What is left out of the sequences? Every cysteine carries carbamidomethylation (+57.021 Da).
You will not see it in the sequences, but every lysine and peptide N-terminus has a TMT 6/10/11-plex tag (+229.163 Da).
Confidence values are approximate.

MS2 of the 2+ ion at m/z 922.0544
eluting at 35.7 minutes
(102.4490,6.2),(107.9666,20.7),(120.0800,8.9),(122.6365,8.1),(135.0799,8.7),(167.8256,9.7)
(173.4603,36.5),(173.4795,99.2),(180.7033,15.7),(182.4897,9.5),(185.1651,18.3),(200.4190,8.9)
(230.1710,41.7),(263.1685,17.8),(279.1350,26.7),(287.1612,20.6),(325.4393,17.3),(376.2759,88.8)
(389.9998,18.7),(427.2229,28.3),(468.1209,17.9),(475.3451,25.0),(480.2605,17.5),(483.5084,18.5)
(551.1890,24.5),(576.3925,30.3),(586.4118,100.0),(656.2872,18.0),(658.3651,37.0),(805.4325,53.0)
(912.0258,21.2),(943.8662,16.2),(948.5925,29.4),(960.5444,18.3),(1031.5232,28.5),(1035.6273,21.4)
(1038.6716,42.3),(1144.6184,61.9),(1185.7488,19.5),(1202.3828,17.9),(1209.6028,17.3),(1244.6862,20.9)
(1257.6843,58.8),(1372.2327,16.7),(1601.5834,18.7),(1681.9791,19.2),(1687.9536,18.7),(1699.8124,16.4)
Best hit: IEGEFPELLPIK, high
Mods: only the fixed ones
Elemental formula: C82[13C]8H145N15[15N]2O23
Explained intensity: 41%
Cleavages seen: 6 of 11
Measured neutral mass: 1842.094 Da
Order not fixed by the main ion series: I1-E4, P6-E7, P10-I11
Ion assignments:
376.2759: y(1)
586.4118: y(3)
1038.6716: y(7)
1185.7488: y(8)
658.3651: b(4)
805.4325: b(5)
1031.5232: b(7)
1144.6184: b(8)
1257.6843: b(9)
120.0800: imm(F)
230.1710: whole tag

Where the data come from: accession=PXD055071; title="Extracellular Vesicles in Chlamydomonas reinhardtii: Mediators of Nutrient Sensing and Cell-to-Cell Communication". Source organism: Chlamydomonas reinhardtii. Sample conditions: material: extracellular vesicles from culture medium. Proteolysis: trypsin. Data were collected with HCD fragmentation on Orbitrap Fusion.